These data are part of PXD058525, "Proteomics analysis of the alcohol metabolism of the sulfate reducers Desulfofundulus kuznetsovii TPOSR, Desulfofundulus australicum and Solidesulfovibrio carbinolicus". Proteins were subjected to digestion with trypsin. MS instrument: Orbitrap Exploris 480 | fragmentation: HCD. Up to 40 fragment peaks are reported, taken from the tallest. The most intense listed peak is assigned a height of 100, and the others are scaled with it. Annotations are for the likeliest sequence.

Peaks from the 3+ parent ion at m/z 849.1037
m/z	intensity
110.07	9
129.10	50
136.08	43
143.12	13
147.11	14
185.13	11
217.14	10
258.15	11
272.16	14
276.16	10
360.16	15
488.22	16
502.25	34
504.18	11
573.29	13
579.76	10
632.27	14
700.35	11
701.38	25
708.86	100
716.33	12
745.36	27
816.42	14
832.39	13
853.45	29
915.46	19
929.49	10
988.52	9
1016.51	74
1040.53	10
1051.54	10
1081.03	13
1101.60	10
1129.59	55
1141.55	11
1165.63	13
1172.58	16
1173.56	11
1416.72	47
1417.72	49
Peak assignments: 129.10 y1-H2O, 136.08 immonium Y, 147.11 y1, 185.13 b2, 258.15 y2-H2O, 272.16 b3, 276.16 y2, 360.16 int(PFD), 488.22 int(PFDQ), 502.25 y4, 573.29 y5, 700.35 y12-NH3^2+, 701.38 y6, 708.86 y12^2+, 716.33 int(PFDQID), 816.42 y7, 853.45 b9, 929.49 y8, 988.52 a10, 1016.51 b10, 1040.53 y9-NH3, 1081.03 y19^2+, 1101.60 a11, 1129.59 b11, 1172.58 y10, 1416.72 y12, 1417.72 y12 13C
Likeliest peptide: LASLKGN[-17.0265]GEYIPFDQIDKAPEEK (favoured, 70%)
Measured neutral mass: 2544.289 Da